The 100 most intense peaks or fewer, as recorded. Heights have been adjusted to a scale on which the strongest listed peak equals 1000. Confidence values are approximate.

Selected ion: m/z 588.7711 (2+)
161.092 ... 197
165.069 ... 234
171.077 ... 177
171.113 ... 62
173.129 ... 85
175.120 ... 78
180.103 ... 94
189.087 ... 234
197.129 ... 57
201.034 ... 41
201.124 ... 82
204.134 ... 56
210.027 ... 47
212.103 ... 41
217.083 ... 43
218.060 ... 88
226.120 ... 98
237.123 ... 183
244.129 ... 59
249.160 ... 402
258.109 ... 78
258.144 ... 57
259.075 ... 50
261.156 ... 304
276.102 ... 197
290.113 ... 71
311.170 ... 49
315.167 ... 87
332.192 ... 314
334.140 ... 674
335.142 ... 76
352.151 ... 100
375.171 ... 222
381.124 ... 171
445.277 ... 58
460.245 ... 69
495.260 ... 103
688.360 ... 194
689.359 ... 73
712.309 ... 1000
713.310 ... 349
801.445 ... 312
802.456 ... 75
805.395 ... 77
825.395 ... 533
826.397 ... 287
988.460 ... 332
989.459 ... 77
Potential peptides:
1) STYLGC(+57.02)YANK - 0.99
Chemical formula: C51H77N13O17S | Calculated mass: 1175.5281 Da | Precursor mass error: -0.4 ppm | Share of listed intensity explained: 63% | Bond coverage: 6 of 9 | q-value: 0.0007 | From protein: WSC domain-containing protein (THAPSDRAFT_21592, B8BWS1)
What each peak is: {"261.156": "y2", "332.192": "y3", "495.260": "y4", "712.309": "y6", "825.395": "y7", "988.460": "y8", "189.087": "b2", "352.151": "b3", "244.129": "y2-NH3", "315.167": "y3-NH3", "171.077": "b2-H2O", "334.140": "b3-H2O", "161.092": "a2", "171.113": "internal LG", "218.060": "internal GC(+57.02)", "381.124": "internal GC(+57.02)Y", "335.142": "b3-H2O 13C", "713.310": "y6 13C", "826.397": "y7 13C", "989.459": "y8 13C"}

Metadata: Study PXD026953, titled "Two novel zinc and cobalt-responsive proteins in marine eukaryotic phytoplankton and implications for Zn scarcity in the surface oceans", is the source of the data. Recorded for this sample: organism: Thalassiosira pseudonana; strain: CCMP1335; material: whole cells; treatment: cobalt added (no zinc); time: log phase; medium: EDTA-buffered trace metal seawater medium. Peptides were produced with trypsin as the protease. The instrument used was Q Exactive.